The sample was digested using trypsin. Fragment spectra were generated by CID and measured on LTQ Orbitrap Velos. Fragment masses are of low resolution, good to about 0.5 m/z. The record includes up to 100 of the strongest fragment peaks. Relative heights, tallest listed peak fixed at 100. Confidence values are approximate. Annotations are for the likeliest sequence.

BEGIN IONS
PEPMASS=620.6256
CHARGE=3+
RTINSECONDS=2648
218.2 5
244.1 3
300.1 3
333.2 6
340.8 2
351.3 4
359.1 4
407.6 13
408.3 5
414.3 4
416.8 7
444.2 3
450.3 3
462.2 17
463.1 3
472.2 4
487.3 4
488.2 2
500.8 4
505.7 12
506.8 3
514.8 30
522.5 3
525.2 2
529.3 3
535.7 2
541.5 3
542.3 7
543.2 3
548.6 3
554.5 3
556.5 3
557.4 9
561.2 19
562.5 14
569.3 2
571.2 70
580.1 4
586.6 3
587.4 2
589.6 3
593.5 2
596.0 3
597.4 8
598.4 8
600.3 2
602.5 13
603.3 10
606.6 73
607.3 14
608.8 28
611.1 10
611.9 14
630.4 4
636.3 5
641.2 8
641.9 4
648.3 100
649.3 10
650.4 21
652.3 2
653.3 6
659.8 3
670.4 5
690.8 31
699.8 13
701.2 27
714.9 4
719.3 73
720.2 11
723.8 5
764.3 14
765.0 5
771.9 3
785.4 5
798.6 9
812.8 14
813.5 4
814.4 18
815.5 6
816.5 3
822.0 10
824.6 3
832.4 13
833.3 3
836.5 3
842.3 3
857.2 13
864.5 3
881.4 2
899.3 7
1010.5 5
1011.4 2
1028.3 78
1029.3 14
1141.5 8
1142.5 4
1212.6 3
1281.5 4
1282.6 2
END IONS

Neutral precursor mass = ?
It comes to 1858.855 Da, via (m/z − 1.00728) × 3.

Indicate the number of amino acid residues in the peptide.
19 residues long.

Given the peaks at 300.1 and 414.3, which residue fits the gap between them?
The difference is 114.2, which corresponds to asparagine (N), residue mass 114.0.

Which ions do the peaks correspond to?
218.2 [y2] | 333.2 [y3] | 462.2 [y4] | 561.2 [y5] | 648.3 [y6] | 719.3 [y7] | 832.4 [y8] | 659.8 [y14(2+)] | 723.8 [y15(2+)] | 300.1 [b3] | 414.3 [b4] | 542.3 [b5] | 670.4 [b7] | 785.4 [b8] | 842.3 [b9] | 899.3 [b10] | 1028.3 [b11] | 514.8 [b11(2+)] | 1141.5 [b12] | 571.2 [b12(2+)] | 1212.6 [b13] | 606.6 [b13(2+)] | 650.4 [b14(2+)] | 699.8 [b15(2+)] | 764.3 [b16(2+)] | 822.0 [b17(2+)] | 857.2 [b18(2+)] | 444.2 [y4-H2O] | 701.2 [y7-H2O] | 814.4 [y8-H2O] | 525.2 [b5-NH3] | 653.3 [b7-NH3] | 505.7 [b11-H2O(2+)] | 562.5 [b12-H2O(2+)] | 1281.5 [b14-H2O] | 641.2 [b14-H2O(2+)] | 690.8 [b15-H2O(2+)] | 812.8 [b17-H2O(2+)] | 463.1 [y4 iso1] | 649.3 [y6 iso1] | 720.2 [y7 iso1] | 815.5 [y8-H2O iso1] | 833.3 [y8 iso1] | 1029.3 [b11 iso1] | 1142.5 [b12 iso1] | 1282.6 [b14-H2O iso1]

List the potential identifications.
1) IGENQGADGGELASVEDAK, 99%

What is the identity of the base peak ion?
You are looking at y6 at m/z 648.3, which corresponds to the last 6 residues (SVEDAK), charge 1+.

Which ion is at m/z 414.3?
The signal at m/z 414.3 is annotated b4: the first 4 residues (IGEN), charge 1+.

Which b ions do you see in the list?
b3, b4, b5, b7, b8, b9, b10, b11, b12, b13, b14, b15, b16, b17 and b18.